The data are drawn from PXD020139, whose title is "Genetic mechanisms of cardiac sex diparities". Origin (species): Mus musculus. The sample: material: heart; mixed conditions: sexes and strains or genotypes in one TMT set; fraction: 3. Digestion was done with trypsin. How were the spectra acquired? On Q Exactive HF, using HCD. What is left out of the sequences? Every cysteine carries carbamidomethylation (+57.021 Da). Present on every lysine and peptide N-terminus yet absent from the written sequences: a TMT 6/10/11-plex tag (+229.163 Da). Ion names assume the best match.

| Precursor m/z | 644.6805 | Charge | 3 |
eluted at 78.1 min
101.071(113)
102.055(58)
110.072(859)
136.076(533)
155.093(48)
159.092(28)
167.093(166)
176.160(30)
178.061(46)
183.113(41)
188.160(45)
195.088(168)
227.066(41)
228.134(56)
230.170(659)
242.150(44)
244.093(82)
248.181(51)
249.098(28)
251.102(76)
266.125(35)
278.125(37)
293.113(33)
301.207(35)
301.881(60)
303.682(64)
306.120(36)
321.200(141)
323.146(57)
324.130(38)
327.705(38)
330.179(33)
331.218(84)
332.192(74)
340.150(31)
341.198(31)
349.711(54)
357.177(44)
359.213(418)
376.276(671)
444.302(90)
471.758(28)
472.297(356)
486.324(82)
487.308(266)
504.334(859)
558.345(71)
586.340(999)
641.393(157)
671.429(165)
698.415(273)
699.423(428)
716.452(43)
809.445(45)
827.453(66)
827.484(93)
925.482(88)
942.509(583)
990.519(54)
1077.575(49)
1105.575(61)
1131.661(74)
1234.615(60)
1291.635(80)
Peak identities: [(376.28, "y1 +K"), (504.33, "y2 +Q"), (641.39, "y3 +H"), (321.20, "y3^2+"), (698.42, "y4 +G"), (349.71, "y4^2+"), (827.45, "y5 +E"), (990.52, "y6 +Y"), (359.21, "b1 +E"), (472.30, "b2 +I"), (586.34, "b3 +N"), (699.42, "b4 +L"), (827.48, "b5 +Q"), (942.51, "b6 +D"), (1105.58, "b7 +Y"), (1234.62, "b8 +E"), (1291.64, "b9 +G"), (486.32, "y2-18"), (487.31, "y2-17"), (341.20, "y4-17^2+"), (809.45, "y5-18"), (925.48, "b6-17"), (331.22, "a1"), (444.30, "a2"), (558.35, "a3"), (671.43, "a4"), (1077.58, "a7"), (167.09, "internal GH-28"), (195.09, "internal GH"), (228.13, "internal IN"), (242.15, "internal LQ"), (244.09, "internal QD"), (266.13, "internal HQ"), (293.11, "internal YE"), (306.12, "internal EGH-18"), (323.15, "internal GHQ"), (324.13, "internal EGH"), (357.18, "internal LQD"), (101.07, "imm. Q"), (102.06, "imm. E"), (110.07, "imm. H"), (136.08, "imm. Y"), (230.17, "tag ion")]
ID: EINLQDYEGHQK
Confidence: 0.99
Other candidates: n/a
Calculated monoisotopic mass: 1931.0154 Da | Precursor error: +2.2 ppm | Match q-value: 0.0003 | Residues the ladder does not order: none